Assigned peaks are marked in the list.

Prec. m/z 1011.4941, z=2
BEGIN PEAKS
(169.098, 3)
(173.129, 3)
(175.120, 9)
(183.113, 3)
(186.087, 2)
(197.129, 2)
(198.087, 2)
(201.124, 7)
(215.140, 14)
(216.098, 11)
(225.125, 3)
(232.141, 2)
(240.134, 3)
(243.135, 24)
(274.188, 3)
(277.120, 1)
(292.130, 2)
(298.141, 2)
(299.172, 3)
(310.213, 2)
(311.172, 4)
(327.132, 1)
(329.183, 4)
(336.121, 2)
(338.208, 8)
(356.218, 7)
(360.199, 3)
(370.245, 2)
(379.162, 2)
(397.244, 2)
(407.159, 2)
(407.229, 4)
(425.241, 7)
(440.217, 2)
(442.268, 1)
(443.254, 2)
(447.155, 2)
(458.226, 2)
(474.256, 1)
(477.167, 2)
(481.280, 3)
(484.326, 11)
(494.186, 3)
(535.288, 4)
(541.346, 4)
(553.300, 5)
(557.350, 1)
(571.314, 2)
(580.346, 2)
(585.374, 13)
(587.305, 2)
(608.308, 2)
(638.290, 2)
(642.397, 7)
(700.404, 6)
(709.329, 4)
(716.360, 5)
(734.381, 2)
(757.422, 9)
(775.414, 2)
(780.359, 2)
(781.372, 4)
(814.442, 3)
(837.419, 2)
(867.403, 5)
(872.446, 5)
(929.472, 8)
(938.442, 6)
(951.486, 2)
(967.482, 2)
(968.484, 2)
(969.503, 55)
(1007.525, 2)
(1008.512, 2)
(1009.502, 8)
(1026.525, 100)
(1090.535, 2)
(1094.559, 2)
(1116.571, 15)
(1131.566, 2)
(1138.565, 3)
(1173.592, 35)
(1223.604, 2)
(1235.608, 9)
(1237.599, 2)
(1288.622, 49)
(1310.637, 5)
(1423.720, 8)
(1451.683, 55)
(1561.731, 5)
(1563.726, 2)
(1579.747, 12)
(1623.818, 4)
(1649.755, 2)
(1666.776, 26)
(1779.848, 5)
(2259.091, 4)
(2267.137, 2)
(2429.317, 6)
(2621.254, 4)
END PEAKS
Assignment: no reliable match

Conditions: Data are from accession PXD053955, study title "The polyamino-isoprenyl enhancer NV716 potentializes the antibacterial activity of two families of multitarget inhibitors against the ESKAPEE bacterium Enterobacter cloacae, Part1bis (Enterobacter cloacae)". Organism: Enterobacter cloacae. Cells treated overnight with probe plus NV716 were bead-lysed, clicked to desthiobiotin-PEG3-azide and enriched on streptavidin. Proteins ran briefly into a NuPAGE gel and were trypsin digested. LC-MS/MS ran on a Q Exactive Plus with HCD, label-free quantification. Experimental condition: strain: ATCC 23355; material: cell lysate; extract: streptavidin enrichment of click-labelled proteins. Peptides were produced with trypsin as the protease. Acquired on Q Exactive Plus. Charge deconvolution was applied to those fragments whose charge was readable.